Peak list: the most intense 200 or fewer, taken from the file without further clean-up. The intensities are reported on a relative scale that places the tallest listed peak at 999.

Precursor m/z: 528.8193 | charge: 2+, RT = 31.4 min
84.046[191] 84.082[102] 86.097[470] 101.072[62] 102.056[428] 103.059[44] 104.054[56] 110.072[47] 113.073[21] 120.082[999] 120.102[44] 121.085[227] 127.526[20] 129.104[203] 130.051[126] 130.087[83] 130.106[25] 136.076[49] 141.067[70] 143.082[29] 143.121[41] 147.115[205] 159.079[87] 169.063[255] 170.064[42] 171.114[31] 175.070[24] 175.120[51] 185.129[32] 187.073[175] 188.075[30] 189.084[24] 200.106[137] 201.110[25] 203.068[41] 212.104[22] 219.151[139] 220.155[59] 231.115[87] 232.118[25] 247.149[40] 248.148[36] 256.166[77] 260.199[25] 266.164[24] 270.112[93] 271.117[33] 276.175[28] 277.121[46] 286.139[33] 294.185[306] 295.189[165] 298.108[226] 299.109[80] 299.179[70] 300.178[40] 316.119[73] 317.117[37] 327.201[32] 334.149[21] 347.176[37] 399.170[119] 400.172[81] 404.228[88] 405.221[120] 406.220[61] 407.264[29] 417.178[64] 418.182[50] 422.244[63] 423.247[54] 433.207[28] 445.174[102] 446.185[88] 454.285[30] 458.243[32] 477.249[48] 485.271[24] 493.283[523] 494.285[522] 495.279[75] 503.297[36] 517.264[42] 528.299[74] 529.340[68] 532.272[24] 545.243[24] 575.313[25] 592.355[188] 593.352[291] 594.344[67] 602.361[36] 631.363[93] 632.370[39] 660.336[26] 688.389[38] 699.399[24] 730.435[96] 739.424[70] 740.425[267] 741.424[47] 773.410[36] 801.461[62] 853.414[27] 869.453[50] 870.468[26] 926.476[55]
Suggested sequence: AALAVNISAAR
Confidence in the match: low
Peak labels: 175.120 -> y1, 404.228 -> y4, 631.363 -> y6, 730.435 -> y7, 801.461 -> y8, 143.082 -> b2, 256.166 -> b3, 327.201 -> b4, 740.425 -> b8, 86.097 -> imm L/I, 632.370 -> y6 13C, 741.424 -> b8 13C

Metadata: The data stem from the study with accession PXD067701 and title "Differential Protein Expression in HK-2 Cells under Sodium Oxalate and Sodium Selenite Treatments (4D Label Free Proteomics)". The origin of the sample is Homo sapiens. Proteolysis: trypsin. Instrument: Q Exactive (fragmentation by HCD).